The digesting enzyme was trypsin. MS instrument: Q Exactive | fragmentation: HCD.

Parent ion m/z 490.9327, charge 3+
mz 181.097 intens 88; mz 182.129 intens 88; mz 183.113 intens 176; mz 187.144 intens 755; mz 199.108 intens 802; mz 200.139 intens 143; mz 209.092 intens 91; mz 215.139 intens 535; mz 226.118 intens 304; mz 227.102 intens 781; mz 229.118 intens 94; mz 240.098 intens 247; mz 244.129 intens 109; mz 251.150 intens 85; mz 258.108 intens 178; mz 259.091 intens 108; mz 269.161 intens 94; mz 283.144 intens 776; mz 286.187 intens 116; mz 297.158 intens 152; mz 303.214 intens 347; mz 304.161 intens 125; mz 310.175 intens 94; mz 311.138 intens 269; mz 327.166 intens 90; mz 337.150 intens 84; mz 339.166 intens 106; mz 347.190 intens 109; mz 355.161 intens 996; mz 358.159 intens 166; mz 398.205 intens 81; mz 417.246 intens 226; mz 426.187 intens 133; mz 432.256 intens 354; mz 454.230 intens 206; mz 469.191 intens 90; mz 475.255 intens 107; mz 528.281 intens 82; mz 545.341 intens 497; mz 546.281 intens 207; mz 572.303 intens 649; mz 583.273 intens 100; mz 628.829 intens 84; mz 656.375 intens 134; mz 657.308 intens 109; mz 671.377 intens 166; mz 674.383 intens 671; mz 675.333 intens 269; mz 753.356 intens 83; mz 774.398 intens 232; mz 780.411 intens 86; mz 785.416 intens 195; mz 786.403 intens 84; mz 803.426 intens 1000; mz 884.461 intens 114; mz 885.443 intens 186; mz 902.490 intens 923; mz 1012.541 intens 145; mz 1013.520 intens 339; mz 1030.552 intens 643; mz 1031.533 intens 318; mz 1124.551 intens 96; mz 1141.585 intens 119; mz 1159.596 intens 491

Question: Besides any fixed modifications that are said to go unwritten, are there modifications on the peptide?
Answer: No.

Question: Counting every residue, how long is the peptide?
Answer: Residues: 12.

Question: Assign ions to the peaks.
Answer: 303.214 -> y(2) +RK | 432.256 -> y(3) +E | 545.341 -> y(4) +L | 674.383 -> y(5) +E | 803.426 -> y(6) +E | 902.490 -> y(7) +V | 1030.552 -> y(8) +Q | 1159.596 -> y(9) +E | 628.829 -> y(10)²⁺ +P | 215.139 -> b(2) +LT | 286.187 -> y(2)-NH3 | 656.375 -> y(5)-H2O | 785.416 -> y(6)-H2O | 786.403 -> y(6)-NH3 | 1012.541 -> y(8)-H2O | 1013.520 -> y(8)-NH3 | 1141.585 -> y(9)-H2O | 187.144 -> a(2) | 181.097 -> internal TP-H2O | 199.108 -> internal TP | 209.092 -> internal PE-H2O | 227.102 -> internal PE | 229.118 -> internal VE | 240.098 -> internal EQ-H2O | 258.108 -> internal EQ | 259.091 -> internal EE | 337.150 -> internal PEQ-H2O | 355.161 -> internal PEQ | 358.159 -> internal VEE | 454.230 -> internal PEQV | 528.281 -> internal ELER | 583.273 -> internal PEQVE

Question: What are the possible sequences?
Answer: LTPEQVEELERK (prob. 99%)

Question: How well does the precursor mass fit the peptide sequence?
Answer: m/z calculated: 490.9315. Resulting error: +2.5 ppm.

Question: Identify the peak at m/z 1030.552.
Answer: What appears at m/z 1030.552 is y(8), namely the last 8 residues (QVEELERK), charge 1+.

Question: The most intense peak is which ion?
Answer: What appears at m/z 803.426 is y(6), namely the last 6 residues (EELERK), charge 1+.